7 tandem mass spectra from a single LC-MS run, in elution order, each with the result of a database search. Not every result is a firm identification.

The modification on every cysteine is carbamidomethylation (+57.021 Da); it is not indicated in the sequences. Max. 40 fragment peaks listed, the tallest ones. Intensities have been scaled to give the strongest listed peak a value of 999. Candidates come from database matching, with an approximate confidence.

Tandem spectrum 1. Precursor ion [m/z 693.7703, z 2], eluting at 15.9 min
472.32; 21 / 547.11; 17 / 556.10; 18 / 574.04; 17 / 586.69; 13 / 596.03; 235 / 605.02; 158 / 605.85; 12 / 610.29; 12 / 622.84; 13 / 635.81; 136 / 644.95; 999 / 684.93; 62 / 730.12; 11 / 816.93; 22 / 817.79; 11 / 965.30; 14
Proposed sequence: unidentified

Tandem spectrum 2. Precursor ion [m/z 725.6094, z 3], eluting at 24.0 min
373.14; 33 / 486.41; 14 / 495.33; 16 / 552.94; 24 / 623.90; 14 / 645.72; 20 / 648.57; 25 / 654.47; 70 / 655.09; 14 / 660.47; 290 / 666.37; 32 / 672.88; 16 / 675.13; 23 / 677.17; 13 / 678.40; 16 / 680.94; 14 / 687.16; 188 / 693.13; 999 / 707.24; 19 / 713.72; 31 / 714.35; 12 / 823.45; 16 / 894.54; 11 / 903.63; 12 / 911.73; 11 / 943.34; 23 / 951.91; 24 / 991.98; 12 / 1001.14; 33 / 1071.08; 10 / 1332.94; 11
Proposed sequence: unknown

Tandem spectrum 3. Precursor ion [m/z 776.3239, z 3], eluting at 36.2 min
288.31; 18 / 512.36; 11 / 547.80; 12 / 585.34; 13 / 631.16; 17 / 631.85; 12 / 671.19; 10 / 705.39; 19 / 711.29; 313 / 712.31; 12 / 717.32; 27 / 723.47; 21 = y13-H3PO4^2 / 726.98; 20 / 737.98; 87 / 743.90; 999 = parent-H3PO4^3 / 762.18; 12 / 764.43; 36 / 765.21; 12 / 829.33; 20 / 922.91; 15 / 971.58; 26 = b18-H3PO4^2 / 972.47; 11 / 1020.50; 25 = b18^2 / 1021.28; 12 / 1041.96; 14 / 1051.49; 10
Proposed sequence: KEANEVLS[Phospho]DS[Phospho]AGEDHPAELR
How sure: probable
Precursor mass error: -0.7 ppm; Matched intensity: 60%

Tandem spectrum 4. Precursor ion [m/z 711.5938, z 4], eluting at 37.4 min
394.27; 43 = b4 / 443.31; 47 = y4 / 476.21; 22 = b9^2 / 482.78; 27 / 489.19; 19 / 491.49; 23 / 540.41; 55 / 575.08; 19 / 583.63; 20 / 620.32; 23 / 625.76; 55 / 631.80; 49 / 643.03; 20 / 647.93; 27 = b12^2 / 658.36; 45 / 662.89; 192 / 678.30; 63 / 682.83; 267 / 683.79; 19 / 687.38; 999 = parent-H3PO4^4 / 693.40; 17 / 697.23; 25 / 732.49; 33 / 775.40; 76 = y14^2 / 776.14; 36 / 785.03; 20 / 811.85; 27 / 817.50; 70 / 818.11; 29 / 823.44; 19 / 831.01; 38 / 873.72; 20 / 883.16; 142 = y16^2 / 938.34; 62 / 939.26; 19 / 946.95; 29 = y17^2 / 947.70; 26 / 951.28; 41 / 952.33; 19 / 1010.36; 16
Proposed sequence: KPPAPPS[Phospho]PVQSQSPSTNWS[Phospho]PAVPAKK
How sure: possible
Lower-ranked matches: KPPAPPS[Phospho]PVQSQS[Phospho]PSTNWSPAVPAKK - unlikely; KPPAPPS[Phospho]PVQSQSPS[Phospho]TNWSPAVPAKK - unlikely

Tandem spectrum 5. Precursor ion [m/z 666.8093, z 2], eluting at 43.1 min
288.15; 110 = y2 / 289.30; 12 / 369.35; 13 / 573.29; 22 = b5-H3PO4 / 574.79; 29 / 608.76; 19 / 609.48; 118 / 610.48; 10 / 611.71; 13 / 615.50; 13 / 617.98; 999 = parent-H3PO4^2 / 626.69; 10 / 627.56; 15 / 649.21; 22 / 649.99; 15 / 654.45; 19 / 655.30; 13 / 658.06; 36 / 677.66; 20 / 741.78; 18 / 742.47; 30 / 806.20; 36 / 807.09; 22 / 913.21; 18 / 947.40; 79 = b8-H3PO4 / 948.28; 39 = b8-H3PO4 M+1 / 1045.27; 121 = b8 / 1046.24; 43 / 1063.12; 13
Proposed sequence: LRSFS[Phospho]MQDLR
How sure: possible
Lower-ranked matches: LRS[Phospho]FSMQDLR - unlikely

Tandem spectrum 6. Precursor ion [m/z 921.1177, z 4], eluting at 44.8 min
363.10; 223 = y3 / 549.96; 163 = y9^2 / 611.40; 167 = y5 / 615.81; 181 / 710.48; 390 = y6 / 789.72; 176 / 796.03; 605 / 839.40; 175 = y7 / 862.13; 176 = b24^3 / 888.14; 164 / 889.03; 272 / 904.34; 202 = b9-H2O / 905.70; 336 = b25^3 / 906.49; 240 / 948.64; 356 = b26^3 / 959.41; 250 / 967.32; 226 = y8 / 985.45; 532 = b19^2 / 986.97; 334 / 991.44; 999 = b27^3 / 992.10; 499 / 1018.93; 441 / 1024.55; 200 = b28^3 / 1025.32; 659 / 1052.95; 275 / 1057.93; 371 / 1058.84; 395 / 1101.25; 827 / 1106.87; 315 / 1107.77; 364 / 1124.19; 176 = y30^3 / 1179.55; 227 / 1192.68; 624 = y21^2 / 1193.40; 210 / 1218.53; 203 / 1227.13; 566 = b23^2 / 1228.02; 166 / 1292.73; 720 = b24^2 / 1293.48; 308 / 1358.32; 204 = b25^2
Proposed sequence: GSS[Phospho]GHLSESESCPESVSDGHCSVMMQEVTFSEK
How sure: unlikely
Lower-ranked matches: GS[Phospho]SGHLSESESCPESVSDGHCSVMMQEVTFSEK - unlikely; GSSGHLS[Phospho]ESESCPESVSDGHCSVMMQEVTFSEK - unlikely; GSSGHLSES[Phospho]ESCPESVSDGHCSVMMQEVTFSEK - unlikely

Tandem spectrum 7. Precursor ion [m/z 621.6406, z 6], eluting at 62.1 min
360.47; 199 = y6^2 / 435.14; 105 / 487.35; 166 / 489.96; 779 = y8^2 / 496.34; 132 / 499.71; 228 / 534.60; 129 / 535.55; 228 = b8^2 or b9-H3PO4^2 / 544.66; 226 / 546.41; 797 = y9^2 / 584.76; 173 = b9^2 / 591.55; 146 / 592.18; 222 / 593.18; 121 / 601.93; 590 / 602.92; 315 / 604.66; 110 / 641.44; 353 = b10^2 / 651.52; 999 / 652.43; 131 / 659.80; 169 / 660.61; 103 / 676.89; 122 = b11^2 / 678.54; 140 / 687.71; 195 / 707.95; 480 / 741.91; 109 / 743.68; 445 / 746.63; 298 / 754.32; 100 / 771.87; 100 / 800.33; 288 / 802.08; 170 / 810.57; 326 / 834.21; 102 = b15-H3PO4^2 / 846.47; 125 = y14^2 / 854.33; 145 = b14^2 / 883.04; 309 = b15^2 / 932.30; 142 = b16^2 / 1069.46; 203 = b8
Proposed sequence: LRSQS[Phospho]ECQVLAEPEGVVAADWDILMQPPPRPR
How sure: possible
Lower-ranked matches: LRS[Phospho]QSECQVLAEPEGVVAADWDILMQPPPRPR - possible

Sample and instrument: The sample derives from Mus musculus. Digestion of the proteins employed trypsin. MS2 spectra: CID, acquired on LTQ Orbitrap. Low-resolution MS/MS; allow 0.5 m/z on fragment masses.